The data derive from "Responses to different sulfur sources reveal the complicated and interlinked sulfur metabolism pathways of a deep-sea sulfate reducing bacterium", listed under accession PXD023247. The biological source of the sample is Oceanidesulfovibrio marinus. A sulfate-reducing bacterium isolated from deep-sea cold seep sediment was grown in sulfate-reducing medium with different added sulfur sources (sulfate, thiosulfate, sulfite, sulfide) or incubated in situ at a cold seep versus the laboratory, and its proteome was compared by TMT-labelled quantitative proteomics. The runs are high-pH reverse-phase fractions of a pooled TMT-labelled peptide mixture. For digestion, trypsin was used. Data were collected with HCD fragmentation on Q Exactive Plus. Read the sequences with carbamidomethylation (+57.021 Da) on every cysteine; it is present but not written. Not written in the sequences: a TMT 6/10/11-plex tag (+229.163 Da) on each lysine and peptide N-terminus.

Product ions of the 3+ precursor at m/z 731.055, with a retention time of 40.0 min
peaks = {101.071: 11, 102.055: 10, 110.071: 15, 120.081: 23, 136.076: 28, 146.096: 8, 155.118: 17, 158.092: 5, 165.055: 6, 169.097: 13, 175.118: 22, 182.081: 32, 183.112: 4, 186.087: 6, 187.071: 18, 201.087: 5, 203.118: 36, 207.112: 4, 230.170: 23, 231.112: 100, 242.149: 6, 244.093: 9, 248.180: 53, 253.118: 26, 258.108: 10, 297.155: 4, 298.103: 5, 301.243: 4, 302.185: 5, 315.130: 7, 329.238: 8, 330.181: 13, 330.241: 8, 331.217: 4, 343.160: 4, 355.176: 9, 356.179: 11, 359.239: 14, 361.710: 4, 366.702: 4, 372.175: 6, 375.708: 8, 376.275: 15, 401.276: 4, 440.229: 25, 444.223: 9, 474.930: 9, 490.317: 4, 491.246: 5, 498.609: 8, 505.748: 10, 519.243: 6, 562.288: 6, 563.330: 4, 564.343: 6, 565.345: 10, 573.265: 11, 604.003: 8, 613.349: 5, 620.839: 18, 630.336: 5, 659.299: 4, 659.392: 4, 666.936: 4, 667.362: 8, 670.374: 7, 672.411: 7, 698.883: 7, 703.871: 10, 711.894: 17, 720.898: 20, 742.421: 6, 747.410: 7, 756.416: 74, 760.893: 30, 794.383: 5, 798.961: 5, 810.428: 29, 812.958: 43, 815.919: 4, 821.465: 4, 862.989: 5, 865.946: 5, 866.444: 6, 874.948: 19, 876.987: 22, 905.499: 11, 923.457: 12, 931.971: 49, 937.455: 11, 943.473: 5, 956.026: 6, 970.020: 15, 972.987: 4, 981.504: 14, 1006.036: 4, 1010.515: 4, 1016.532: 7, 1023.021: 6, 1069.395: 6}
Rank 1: TVLEARPEDVTALQGEAY
Est. probability: 0.99
Modified residues: only the fixed ones
Theoretical neutral mass: 2190.1371 Da
Matched intensity: 31%
Cleavages seen: 12 of 17
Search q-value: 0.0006
Protein: Tetratricopeptide repeat protein (DQK91_17545, A0A6P1ZC57)
Residues: 353-370
Species: Oceanidesulfovibrio marinus
Termini: one end was not made by the enzyme
Order not fixed by the main ion series: V2-E4, A5-E8
Peak assignments: 101.07: immonium Q; 102.06: immonium E; 136.08: immonium Y; 182.08: y1+; 230.17: intact tag; 253.12: y2+; 258.11: int(GEA); 315.13: int(QGE); 331.22: b1+; 563.33: b8++; 620.84: b9++; 670.37: b10++; 672.41: b4+; 711.89: b11-H2O++; 720.90: b11++; 747.41: b12-H2O++; 756.42: b12++; 812.96: b13++; 876.99: b14++; 905.50: b15++; 970.02: b16++